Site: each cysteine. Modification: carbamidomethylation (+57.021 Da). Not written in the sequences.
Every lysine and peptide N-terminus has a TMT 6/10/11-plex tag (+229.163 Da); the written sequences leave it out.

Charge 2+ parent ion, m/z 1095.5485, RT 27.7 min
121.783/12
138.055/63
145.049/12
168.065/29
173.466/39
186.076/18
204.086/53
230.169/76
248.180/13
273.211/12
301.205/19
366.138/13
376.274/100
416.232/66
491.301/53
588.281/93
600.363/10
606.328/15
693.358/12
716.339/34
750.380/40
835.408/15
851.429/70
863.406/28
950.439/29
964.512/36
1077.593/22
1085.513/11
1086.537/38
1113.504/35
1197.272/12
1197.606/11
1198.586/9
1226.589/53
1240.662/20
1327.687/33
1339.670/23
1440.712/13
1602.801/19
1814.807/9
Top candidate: ADGDQFSYLITGSDDK
Estimated confidence: 99%
Mods: only the fixed ones; Precursor error: -3.2 ppm; Bond coverage: 14 of 15; Protein match: Elongator complex protein 2 (CTHT_0062040, G0SE12); Protein's organism: Chaetomium thermophilum; Neutral mass: 2189.082 Da; Order taken from the database: G3-D4
Peak annotations:
121.783/12 <n/a>
138.055/63 <n/a>
145.049/12 <n/a>
168.065/29 <n/a>
173.466/39 <n/a>
186.076/18 <n/a>
204.086/53 <n/a>
230.169/76 <intact tag>
248.180/13 <n/a>
273.211/12 <a1>
301.205/19 <b1>
366.138/13 <n/a>
376.274/100 <y1>
416.232/66 <b2>
491.301/53 <y2>
588.281/93 <b4>
600.363/10 <n/a>
606.328/15 <y3>
693.358/12 <y4>
716.339/34 <b5>
750.380/40 <y5>
835.408/15 <a6>
851.429/70 <y6>
863.406/28 <b6>
950.439/29 <b7>
964.512/36 <y7>
1077.593/22 <y8>
1085.513/11 <a8>
1086.537/38 <p-H2O++>
1113.504/35 <b8>
1197.272/12 <n/a>
1197.606/11 <n/a>
1198.586/9 <a9>
1226.589/53 <b9>
1240.662/20 <y9>
1327.687/33 <y10>
1339.670/23 <b10>
1440.712/13 <b11>
1602.801/19 <y12>
1814.807/9 <b15>

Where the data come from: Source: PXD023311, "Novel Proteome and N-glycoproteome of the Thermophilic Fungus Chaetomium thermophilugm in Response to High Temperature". The sample derives from Thermochaetoides thermophila. Sample details: strain: CGMCC 3.17990; material: mycelium; medium: CCM medium; time: 3 days growth; temperature: 30, 50 and 55 °C mixed in one TMT set; fraction: 8. Protein cleavage by trypsin. Mass spectrometer Q Exactive Plus, fragmentation HCD.